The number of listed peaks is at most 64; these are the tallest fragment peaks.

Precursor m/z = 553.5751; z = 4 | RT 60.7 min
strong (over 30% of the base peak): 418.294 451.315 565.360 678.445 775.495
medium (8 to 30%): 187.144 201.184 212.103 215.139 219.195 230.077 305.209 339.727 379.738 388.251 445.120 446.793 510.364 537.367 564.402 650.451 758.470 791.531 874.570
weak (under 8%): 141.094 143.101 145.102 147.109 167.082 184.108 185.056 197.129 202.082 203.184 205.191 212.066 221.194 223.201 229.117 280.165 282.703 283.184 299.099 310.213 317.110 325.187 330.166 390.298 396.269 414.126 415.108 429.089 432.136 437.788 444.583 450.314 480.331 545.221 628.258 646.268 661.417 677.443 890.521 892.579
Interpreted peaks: 451.315 = y1+ +K(itraq8), 564.402 = y2+ +L, 282.703 = y2++, 339.727 = y3++ +N, 775.495 = y4+ +P, 388.251 = y4++, 890.521 = y5+ +D, 418.294 = b1+ +(itraq8)-I, 565.360 = b2+ +F, 678.445 = b3+ +L, 791.531 = b4+ +I, 892.579 = b5+ +T, 661.417 = y3-NH3+, 758.470 = y4-NH3+, 379.738 = y4-NH3++, 874.570 = b5-H2O+, 390.298 = a1+, 537.367 = a2+, 650.451 = a3+, 184.108 = int. PN-CO, 187.144 = int. IT-CO, 197.129 = int. IT-H2O, 202.082 = int. NS, 212.103 = int. PN, 215.139 = int. IT, 229.117 = int. LD, 230.077 = int. DN, 299.099 = int. DNS-H2O, 317.110 = int. DNS, 325.187 = int. PNL, 330.166 = int. TLD, 432.136 = int. DNSD, 305.209 = cleaved tag
Potential peptides: {"(itraq8)-IFLITLDNSDPNLK(itraq8)": "99%"}
PTMs: an iTRAQ 8-plex tag on the N-terminus and an iTRAQ 8-plex tag on K14; Elemental formula: C87[13C]14H167N23[15N]2O29; Calculated monoisotopic mass: 2210.2772 Da; Share of listed intensity explained: 81%; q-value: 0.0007; Protein: Ubiquitin conjugation factor E4 A (Ube4a, Q6P7A2); Neutral mass: 2210.271 Da

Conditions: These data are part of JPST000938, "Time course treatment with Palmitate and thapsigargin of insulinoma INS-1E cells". The sample material stems from Rattus rattus. Conditions of this sample: material: INS-1E insulinoma cells; strain: INS-1E. The proteins underwent trypsin digestion. The peptide ions were fragmented by HCD; the mass spectrometer was LTQ Orbitrap Velos.